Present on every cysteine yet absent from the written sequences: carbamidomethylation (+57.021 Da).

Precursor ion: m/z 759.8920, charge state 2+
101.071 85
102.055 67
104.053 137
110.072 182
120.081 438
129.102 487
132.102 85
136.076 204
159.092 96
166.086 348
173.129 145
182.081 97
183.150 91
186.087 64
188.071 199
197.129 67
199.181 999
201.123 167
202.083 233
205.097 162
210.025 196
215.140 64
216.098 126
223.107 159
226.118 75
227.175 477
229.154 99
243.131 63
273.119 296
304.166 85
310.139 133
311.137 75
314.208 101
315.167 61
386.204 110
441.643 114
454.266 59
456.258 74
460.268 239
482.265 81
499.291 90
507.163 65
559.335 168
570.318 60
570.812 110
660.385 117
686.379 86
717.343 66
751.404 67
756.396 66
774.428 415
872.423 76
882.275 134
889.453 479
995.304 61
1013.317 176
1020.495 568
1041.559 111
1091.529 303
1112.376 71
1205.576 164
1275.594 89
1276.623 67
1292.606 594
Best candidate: LLSNAMDNTVRVW (high)
Calculated mass: 1517.7660 Da
Cleavages seen: 11 of 12
Observed mass: 1517.769 Da
Matched peaks:
101.071 85 unknown
102.055 67 unknown
104.053 137 imm. M
110.072 182 unknown
120.081 438 unknown
129.102 487 unknown
132.102 85 unknown
136.076 204 unknown
159.092 96 imm. W
166.086 348 unknown
173.129 145 internal-LS-28
182.081 97 unknown
183.150 91 unknown
186.087 64 internal-NA
188.071 199 unknown
197.129 67 unknown
199.181 999 a2
201.123 167 internal-LS
202.083 233 internal-SN
205.097 162 y1
210.025 196 unknown
215.140 64 unknown
216.098 126 internal-NT
223.107 159 unknown
226.118 75 unknown
227.175 477 b2
229.154 99 unknown
243.131 63 unknown
273.119 296 internal-SNA
304.166 85 y2
310.139 133 unknown
311.137 75 unknown
314.208 101 b3
315.167 61 internal-LSN
386.204 110 internal-LSNA
441.643 114 unknown
454.266 59 unknown
456.258 74 unknown
460.268 239 y3
482.265 81 b5-17
499.291 90 b5
507.163 65 unknown
559.335 168 y4
570.318 60 unknown
570.812 110 unknown
660.385 117 y5
686.379 86 unknown
717.343 66 unknown
751.404 67 unknown
756.396 66 unknown
774.428 415 y6
872.423 76 y7-17
882.275 134 unknown
889.453 479 y7
995.304 61 unknown
1013.317 176 unknown
1020.495 568 y8
1041.559 111 unknown
1091.529 303 y9
1112.376 71 unknown
1205.576 164 y10
1275.594 89 unknown
1276.623 67 unknown
1292.606 594 y11

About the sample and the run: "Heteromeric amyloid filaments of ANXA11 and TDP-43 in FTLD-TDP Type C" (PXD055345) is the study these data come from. Species of origin: Homo sapiens. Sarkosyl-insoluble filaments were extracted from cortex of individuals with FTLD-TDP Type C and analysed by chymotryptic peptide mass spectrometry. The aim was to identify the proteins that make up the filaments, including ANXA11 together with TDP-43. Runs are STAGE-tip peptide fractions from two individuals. Sarkosyl-insoluble filaments, HFIP disassembly, urea, reduction/alkylation, chymotrypsin digestion, STAGE-tip fractionation (5-60% MeCN), nanoLC C18, Q Exactive Plus, DDA top15. Experimental condition: material: prefrontal cortex, sarkosyl-insoluble filament extract; clinical group: FTLD-TDP type C; extract: sarkosyl-insoluble, chymotrypsin digest; fraction: 3. Digestion enzyme: chymotrypsin. Measured on Q Exactive Plus (HCD).